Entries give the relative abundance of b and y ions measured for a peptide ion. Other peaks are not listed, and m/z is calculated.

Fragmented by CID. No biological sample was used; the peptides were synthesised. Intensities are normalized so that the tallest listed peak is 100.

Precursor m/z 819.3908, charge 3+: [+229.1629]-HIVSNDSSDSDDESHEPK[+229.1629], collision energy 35
367.229, 6 "b1"
370.219, 4 "y4++"
376.276, 11 "y1"
413.735, 6 "y5++"
448.245, 3 "b6++"
473.328, 100 "y2"
478.256, 3 "y6++"
480.313, 11 "b2"
535.277, 4 "b8++"
579.382, 12 "b3"
592.791, 5 "b9++"
602.371, 13 "y3"
636.307, 3 "b10++"
636.799, 22 "y9++"
666.414, 3 "b4"
694.312, 3 "y10++"
737.828, 3 "y11++"
739.430, 13 "y4"
751.334, 6 "b12++"
780.457, 1 "b5"
781.344, 23 "y12++"
826.462, 3 "y5"
838.858, 3 "y13++"
859.371, 3 "b14++"
895.484, 17 "b6"
927.901, 20 "b15++"
939.395, 10 "y15++"
955.505, 2 "y6"
982.516, 4 "b7"
988.930, 13 "y16++"
992.422, 69 "b16++"
1040.948, 3 "b17++"
1045.472, 8 "y17++"
1069.548, 3 "b8"
1070.532, 3 "y7"
1184.574, 16 "b9"
1185.558, 8 "y8"
1271.607, 2 "b10"
1272.591, 2 "y9"
1386.633, 8 "b11"
1387.617, 4 "y10"
1501.660, 7 "b12"
1630.703, 4 "b13"
1717.735, 4 "b14"

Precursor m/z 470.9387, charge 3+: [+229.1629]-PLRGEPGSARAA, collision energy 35
161.092, 1 "y2"
298.708, 14 "b3++"
315.172, 14 "y7++"
327.223, 6 "b1"
388.230, 4 "y4"
391.740, 84 "b5++"
408.204, 4 "y9++"
440.307, 12 "b2"
475.262, 4 "y5"
512.293, 13 "b8++"
532.284, 14 "y6"
542.797, 1 "y11++"
547.811, 11 "b9++"
596.408, 2 "b3"
625.862, 2 "b10++"
629.337, 100 "y7"
653.430, 11 "b4"
782.472, 1 "b5"
815.401, 6 "y9"

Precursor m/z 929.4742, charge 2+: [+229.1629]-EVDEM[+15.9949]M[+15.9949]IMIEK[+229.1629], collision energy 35
359.213, 16 "b1"
376.276, 35 "y1"
458.281, 15 "b2"
505.318, 32 "y2"
573.308, 100 "b3"
618.402, 19 "y3"
700.837, 3 "y9++"
702.351, 19 "b4"
749.443, 29 "y4"
750.371, 6 "y10++"
849.386, 10 "b5"
862.527, 13 "y5"
996.422, 6 "b6"
1009.562, 6 "y6"
1109.506, 11 "b7"
1156.598, 10 "y7"
1240.546, 8 "b8"
1285.640, 35 "y8"
1353.630, 15 "b9"
1400.667, 11 "y9"
1482.673, 18 "b10"
1499.736, 6 "y10"

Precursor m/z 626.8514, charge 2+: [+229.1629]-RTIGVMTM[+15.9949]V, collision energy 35
265.122, 6 "y2"
329.216, 1 "b4++"
366.169, 8 "y3"
378.750, 7 "b5++"
386.271, 5 "b1"
444.270, 11 "b6++"
487.319, 5 "b2"
494.794, 25 "b7++"
497.210, 7 "y4"
568.312, 100 "b8++"
596.278, 28 "y5"
600.403, 10 "b3"
653.300, 2 "y6"
657.424, 5 "b4"
756.493, 21 "b5"
766.384, 5 "y7"
887.533, 26 "b6"
988.581, 9 "b7"

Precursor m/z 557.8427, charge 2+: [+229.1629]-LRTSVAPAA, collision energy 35
258.145, 46 "y3"
329.182, 9 "y4"
343.254, 2 "b1"
344.221, 6 "b4++"
393.755, 11 "b5++"
428.250, 2 "y5"
429.274, 55 "b6++"
477.800, 62 "b7++"
499.355, 26 "b2"
513.319, 88 "b8++"
515.282, 1 "y6"
600.403, 1 "b3"
687.435, 3 "b4"
772.431, 4 "y8"
786.503, 20 "b5"
857.541, 100 "b6"
1025.630, 1 "b8"

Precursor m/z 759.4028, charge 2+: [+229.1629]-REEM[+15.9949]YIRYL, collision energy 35
612.324, 2 "b7++"
644.357, 2 "b3"
693.856, 3 "b8++"
727.414, 100 "y5"

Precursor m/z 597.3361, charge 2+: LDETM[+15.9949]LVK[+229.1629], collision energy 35
229.118, 4 "b2"
358.161, 5 "b3"
368.235, 2 "y4++"
376.276, 100 "y1"
418.759, 5 "y5++"
459.209, 8 "b4"
475.344, 50 "y2"
483.281, 7 "y6++"
540.794, 5 "y7++"
606.244, 6 "b5"
719.328, 21 "b6"
735.464, 14 "y4"
818.396, 78 "b7"
836.511, 7 "y5"
965.554, 3 "y6"

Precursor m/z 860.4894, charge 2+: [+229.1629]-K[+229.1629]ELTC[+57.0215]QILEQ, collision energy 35
545.820, 2 "b5++"
587.428, 2 "b1"
609.849, 39 "b6++"
666.391, 55 "b7++"
716.471, 3 "b2"
722.934, 52 "b8++"
787.455, 100 "b9++"
829.555, 5 "b3"
930.602, 3 "b4"
1090.633, 1 "b5"
1218.692, 3 "b6"
1331.776, 5 "b7"
1444.860, 3 "b8"

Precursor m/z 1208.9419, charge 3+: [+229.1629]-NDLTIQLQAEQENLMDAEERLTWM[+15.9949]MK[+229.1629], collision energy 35
459.240, 43 "b2"
572.324, 14 "b3"
605.836, 14 "y7++"
670.357, 14 "y8++"
673.372, 29 "b4"
770.397, 100 "y10++"
786.456, 43 "b5"
914.514, 57 "b6"
949.972, 14 "y13++"
1006.994, 29 "y14++"
1027.599, 29 "b7"
1054.563, 14 "y6"
1071.515, 14 "y15++"
1135.544, 43 "y16++"
1155.657, 71 "b8"
1226.694, 14 "b9"
1235.584, 29 "y18++"
1286.132, 29 "b20++"
1299.614, 14 "y19++"
1355.737, 71 "b10"
1393.197, 29 "b22++"
1420.185, 43 "y21++"
1476.727, 29 "y22++"
1486.237, 14 "b23++"
1527.251, 29 "y23++"
1539.786, 14 "y10"
1559.755, 14 "b24++"
1583.793, 100 "y24++"
1612.838, 29 "b12"

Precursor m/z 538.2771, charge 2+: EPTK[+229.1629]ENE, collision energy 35
227.103, 28 "b2"
262.103, 100 "y2"
328.150, 10 "b3"
343.208, 7 "b4++"
374.706, 21 "y4++"
391.146, 45 "y3"
407.729, 31 "b5++"
425.229, 21 "y5++"
464.750, 24 "b6++"
473.756, 55 "y6++"
685.408, 41 "b4"
748.404, 28 "y4"
814.451, 31 "b5"
849.452, 7 "y5"
928.494, 14 "b6"
946.504, 21 "y6"

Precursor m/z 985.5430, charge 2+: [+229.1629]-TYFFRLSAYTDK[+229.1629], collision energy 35
331.218, 3 "b1"
376.276, 71 "y1"
457.245, 1 "y6++"
491.303, 3 "y2"
494.281, 6 "b2"
529.305, 1 "b6++"
572.821, 2 "b7++"
592.350, 7 "y3"
608.340, 2 "b8++"
641.350, 8 "b3"
665.372, 2 "y9++"
689.871, 6 "b9++"
738.906, 2 "y10++"
740.395, 2 "b10++"
755.414, 10 "y4"
788.418, 8 "b4"
797.909, 83 "b11++"
820.438, 7 "y11++"
826.451, 10 "y5"
913.483, 14 "y6"
944.519, 17 "b5"
1026.567, 13 "y7"
1057.603, 4 "b6"
1144.635, 3 "b7"
1182.668, 3 "y8"
1215.672, 7 "b8"
1329.736, 3 "y9"
1378.736, 6 "b9"
1476.805, 3 "y10"
1479.783, 4 "b10"
1594.810, 100 "b11"
1639.868, 3 "y11"

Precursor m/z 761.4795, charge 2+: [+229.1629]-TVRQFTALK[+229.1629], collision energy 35
331.218, 15 "b1"
376.276, 100 "y1"
430.286, 23 "b2"
489.360, 46 "y2"
517.303, 15 "b7++"
546.840, 15 "y7++"
560.397, 38 "y3"
573.845, 23 "b8++"
586.387, 54 "b3"
596.374, 23 "y8++"
661.445, 46 "y4"
714.446, 23 "b4"
808.513, 46 "y5"
861.514, 8 "b5"
936.572, 62 "y6"
962.562, 15 "b6"
1033.599, 31 "b7"
1146.683, 85 "b8"
1191.741, 8 "y8"

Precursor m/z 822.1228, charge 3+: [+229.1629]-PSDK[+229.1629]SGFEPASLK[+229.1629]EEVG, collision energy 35
414.255, 2 "b2"
443.774, 4 "b4++"
487.290, 6 "b5++"
515.800, 10 "b6++"
529.282, 36 "b3"
579.832, 4 "y9++"
589.335, 23 "b7++"
644.353, 4 "y10++"
653.856, 100 "b8++"
702.382, 13 "b9++"
737.901, 18 "b10++"
746.398, 1 "y12++"
781.417, 8 "b11++"
789.914, 6 "y13++"
790.451, 18 "y5"
837.959, 4 "b12++"
903.535, 7 "y6"
968.543, 64 "y14++"
973.572, 2 "b5"
990.567, 13 "y7"
1016.588, 4 "b13++"
1026.057, 4 "y15++"
1030.593, 4 "b6"
1061.604, 5 "y8"
1069.573, 4 "y16++"
1081.109, 4 "b14++"
1145.630, 16 "b15++"
1158.657, 51 "y9"
1177.662, 4 "b7"
1287.699, 5 "y10"
1306.704, 11 "b8"
1434.768, 1 "y11"
1491.789, 2 "y12"
1578.821, 1 "y13"